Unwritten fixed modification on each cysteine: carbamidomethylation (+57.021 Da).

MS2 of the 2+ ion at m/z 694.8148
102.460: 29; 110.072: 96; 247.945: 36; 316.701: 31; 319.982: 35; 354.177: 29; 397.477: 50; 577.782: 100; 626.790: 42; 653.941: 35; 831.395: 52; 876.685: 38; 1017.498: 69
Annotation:
m/z 110.072: imm H
m/z 577.782: y10++
m/z 831.395: y7
m/z 1017.498: y9
Top hit: M(ox)SHSVDQEVGQR [90%]
Modified residues: oxidation on M1
Calculated monoisotopic mass: 1387.6150 Da
Mass error: +0.0 ppm
Bonds covered: 3 of 11
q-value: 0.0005
Residues whose order the peaks leave open: M1-S2, S4-V5, D6-R12

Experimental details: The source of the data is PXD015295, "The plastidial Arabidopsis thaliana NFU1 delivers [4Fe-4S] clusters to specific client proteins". The sample originates from Arabidopsis thaliana. The sample: material: seedlings; time: 14 days; extract: anti-GFP co-immunoprecipitate. Protease for the digest: trypsin. Spectrometer: Q Exactive. Fragment peaks have been charge-reduced to 1+ wherever their charge could be determined.